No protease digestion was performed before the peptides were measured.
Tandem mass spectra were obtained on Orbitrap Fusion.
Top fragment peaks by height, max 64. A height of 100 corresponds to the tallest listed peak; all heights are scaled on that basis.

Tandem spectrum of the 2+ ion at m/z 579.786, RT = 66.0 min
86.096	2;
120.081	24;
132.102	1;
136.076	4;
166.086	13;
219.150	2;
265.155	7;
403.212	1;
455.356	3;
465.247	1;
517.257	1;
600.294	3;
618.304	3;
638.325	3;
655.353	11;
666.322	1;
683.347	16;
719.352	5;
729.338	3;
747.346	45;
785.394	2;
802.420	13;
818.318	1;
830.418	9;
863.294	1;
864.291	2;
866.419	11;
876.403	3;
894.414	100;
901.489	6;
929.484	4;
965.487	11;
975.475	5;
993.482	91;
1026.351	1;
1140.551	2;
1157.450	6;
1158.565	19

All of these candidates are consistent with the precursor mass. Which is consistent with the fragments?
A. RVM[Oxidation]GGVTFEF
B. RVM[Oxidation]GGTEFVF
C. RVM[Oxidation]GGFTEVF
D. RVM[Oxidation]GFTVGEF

B fits best. b and y ions matched to peaks: 4 for A, 8 for B, 6 for C and 3 for D.

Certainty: 0.99
Peak identities: 120.08 [immonium F] | 166.09 [y1] | 265.16 [y2] | 403.21 [b3] | 517.26 [b5] | 600.29 [b6-H2O] | 618.30 [b6] | 683.35 [b7-CH4SO] | 719.35 [a7] | 729.34 [b7-H2O] | 747.35 [b7] | 830.42 [b8-CH4SO] | 866.42 [a8] | 876.40 [b8-H2O] | 894.41 [b8] | 929.48 [b9-CH4SO] | 965.49 [a9] | 975.48 [b9-H2O] | 993.48 [b9] | 1158.57 [parent]